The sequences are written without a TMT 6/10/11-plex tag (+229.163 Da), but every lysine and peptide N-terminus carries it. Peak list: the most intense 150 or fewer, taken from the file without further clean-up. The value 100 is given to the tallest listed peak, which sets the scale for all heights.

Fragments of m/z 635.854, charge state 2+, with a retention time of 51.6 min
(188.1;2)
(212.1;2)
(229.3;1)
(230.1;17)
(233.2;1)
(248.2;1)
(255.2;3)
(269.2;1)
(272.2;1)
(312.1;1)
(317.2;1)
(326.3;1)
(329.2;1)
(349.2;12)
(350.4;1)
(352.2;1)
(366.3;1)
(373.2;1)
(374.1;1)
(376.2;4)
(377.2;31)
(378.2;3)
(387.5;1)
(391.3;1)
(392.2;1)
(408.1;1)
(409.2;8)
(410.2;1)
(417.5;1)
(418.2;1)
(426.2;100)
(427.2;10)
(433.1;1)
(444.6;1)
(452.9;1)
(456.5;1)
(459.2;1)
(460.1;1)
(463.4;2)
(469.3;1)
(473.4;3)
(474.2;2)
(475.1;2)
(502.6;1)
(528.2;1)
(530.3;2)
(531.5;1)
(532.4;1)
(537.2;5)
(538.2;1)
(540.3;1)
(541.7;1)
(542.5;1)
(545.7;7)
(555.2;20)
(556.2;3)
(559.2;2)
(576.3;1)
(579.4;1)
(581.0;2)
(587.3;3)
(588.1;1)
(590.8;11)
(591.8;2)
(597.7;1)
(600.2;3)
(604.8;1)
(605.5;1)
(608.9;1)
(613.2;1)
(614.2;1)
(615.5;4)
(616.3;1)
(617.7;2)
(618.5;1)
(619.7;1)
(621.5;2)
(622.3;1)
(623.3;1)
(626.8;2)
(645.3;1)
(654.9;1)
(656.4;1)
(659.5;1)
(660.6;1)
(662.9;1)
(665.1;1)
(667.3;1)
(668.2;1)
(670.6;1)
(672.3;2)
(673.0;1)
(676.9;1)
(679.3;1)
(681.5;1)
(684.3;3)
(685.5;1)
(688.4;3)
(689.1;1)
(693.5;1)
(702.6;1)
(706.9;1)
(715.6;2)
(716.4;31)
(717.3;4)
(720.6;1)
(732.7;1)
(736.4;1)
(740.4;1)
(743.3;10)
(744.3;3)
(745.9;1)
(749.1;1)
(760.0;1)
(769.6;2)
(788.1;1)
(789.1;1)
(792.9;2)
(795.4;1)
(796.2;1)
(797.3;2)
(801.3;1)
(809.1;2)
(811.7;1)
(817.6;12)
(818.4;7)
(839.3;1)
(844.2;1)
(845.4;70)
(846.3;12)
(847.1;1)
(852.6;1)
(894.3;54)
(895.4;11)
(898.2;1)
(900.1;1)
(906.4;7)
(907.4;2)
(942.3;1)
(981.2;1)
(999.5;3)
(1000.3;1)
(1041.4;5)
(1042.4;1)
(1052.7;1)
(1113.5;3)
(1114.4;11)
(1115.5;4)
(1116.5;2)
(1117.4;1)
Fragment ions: y4 (426.2), y5 (555.2), y6 (684.3), y8 (894.3), b1 (377.2), b3 (587.3), b4 (716.4), b5 (845.4), b7 (999.5), y2-NH3 (255.2), y4-NH3 (409.2), y5-H2O (537.2), a1 (349.2), a3 (559.2), a4 (688.4), parent-H2O(2+) (626.8), b1 iso1 (378.2), y4-NH3 iso1 (410.2), y4 iso1 (427.2), y5-H2O iso1 (538.2), y5 iso1 (556.2), b4 iso1 (717.3), b5 iso1 (846.3), y8 iso1 (895.4), b7 iso1 (1000.3)
Interpretation: FPLEEPGPR
Estimated confidence: 99%
Modifications: only the fixed ones
Monoisotopic mass: 1269.6920 Da
Bonds covered: 5 of 8
Protein match: Protein PRRC2A (PRRC2A, P48634)
Residues: 854-862
Organism: Homo sapiens
Neutral mass: 1269.693 Da
Residues the ladder does not order: P2-L3, P6-G7, P8-R9

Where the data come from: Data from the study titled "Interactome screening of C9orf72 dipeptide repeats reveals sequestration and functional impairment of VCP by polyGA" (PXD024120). The sample comes from Homo sapiens. Conditions of this sample: strain: HEK293T; material: cells; extract: streptavidin pull-down of biotinylated proteins; mixed conditions: BioID2 alone, BioID2-polyGP, -polyGA, -polyPA, -polyGR, -polyPR, pools. Protease: trypsin. Setup: Orbitrap Fusion Lumos, CID. Fragment masses are of low resolution, good to about 0.5 m/z.